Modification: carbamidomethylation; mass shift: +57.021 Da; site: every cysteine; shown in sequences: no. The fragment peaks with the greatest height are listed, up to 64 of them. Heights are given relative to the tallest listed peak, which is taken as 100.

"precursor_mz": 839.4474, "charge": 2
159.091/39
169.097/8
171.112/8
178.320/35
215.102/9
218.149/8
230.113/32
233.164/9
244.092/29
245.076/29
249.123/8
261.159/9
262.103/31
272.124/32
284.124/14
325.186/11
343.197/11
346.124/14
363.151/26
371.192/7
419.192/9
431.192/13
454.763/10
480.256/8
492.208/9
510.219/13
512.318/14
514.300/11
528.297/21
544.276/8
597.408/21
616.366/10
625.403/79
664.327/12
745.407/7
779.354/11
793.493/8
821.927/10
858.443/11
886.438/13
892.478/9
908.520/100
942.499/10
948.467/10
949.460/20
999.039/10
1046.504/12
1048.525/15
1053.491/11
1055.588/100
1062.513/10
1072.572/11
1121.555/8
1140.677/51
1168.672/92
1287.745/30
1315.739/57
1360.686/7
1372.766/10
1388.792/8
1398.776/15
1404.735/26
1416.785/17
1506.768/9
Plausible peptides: {"LRELLPADFIFTQD": "99%"}
Calculated monoisotopic mass: 1676.8774 Da
Precursor error: +1.7 ppm
Explained intensity: 67%
Bond coverage: 8 of 13
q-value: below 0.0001
Precursor neutral mass: 1676.880 Da
Stretches of unproven order: L1-L4, P6-A7, Q13-D14
Peak identities: 262.103 is y2 | 363.151 is y3 | 510.219 is y4 | 1053.491 is y9 | 512.318 is b4 | 625.403 is b5 | 793.493 is b7 | 908.520 is b8 | 454.763 is b8(2+) | 1055.588 is b9 | 528.297 is b9(2+) | 1168.672 is b10 | 1315.739 is b11 | 1416.785 is b12 | 244.092 is y2-18 | 245.076 is y2-17 | 346.124 is y3-17 | 492.208 is y4-18 | 1398.776 is b12-18 | 597.408 is a5 | 1140.677 is a10 | 1287.745 is a11 | 1388.792 is a12 | 169.097 is internal-PA | 230.113 is internal-TQ | 233.164 is internal-FI-28 | 249.123 is internal-FT | 261.159 is internal-FI | 284.124 is internal-PAD | 431.192 is internal-PADF | 544.276 is internal-PADFI

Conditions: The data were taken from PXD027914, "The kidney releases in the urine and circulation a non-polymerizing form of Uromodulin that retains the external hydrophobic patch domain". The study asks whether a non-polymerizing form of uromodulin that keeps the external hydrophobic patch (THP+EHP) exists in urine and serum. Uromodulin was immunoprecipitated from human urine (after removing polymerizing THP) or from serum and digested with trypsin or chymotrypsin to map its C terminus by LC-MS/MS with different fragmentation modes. The sample was digested using trypsin. The fragmentation method was HCD.